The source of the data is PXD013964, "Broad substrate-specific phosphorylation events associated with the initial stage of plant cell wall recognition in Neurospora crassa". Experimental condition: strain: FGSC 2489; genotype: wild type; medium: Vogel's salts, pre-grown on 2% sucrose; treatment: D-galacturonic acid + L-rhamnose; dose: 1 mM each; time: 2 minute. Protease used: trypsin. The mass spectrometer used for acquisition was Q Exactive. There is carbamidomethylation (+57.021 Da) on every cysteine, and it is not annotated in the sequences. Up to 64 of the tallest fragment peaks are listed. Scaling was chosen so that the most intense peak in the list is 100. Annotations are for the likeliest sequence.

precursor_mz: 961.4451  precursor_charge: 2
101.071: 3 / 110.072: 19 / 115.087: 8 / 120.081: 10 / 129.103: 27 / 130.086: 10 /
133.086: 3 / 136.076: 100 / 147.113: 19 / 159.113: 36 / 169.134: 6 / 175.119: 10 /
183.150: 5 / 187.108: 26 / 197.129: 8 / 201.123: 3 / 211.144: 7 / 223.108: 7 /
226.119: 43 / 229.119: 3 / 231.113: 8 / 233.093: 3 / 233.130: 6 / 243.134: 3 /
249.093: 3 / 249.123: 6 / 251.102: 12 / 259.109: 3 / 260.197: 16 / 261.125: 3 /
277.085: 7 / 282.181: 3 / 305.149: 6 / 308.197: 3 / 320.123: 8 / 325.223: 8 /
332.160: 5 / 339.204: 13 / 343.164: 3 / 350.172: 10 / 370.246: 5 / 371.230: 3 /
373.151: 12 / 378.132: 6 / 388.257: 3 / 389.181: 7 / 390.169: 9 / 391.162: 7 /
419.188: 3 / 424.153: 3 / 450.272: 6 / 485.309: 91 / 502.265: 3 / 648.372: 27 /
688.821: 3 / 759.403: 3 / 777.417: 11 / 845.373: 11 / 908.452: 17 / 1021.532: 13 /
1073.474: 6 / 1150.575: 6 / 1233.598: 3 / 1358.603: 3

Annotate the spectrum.
y1 147.11
y2 260.20
y3 388.26
y4 485.31
y5 648.37
y6 777.42
y7 908.45
y8 1021.53
y9 1150.58
b2 187.11
b3 350.17
y1-H2O 129.10
y1-NH3 130.09
y3-H2O 370.25
y3-NH3 371.23
y6-H2O 759.40
y8-H2O++ 502.27
b3-H2O 332.16
a2 159.11
internal-YS-CO 223.11
internal-PQ 226.12
internal-YS-H2O 233.09
internal-YP-CO 233.13
internal-EL 243.13
internal-TM[+15.9949] 249.09
internal-YS 251.10
internal-YP 261.13
internal-M[+15.9949]E 277.09
internal-PQI 339.20
internal-TM[+15.9949]E 378.13
internal-YPQ 389.18
internal-M[+15.9949]EL 390.17
internal-MEY 424.15
imm. Q 101.07
imm. Y 136.08

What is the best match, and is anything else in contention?
  SVYSSTM[+15.9949]ELMEYPQIK (confidence 99%)

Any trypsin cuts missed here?
Count: 0.

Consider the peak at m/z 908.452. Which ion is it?
What appears at m/z 908.452 is y7, namely the last 7 residues (MEYPQIK), charge 1+.

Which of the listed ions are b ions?
b2 and b3.

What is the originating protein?
Probable ATP-citrate synthase subunit 1 (B14D6.310, Q8X097), residues 133 to 148.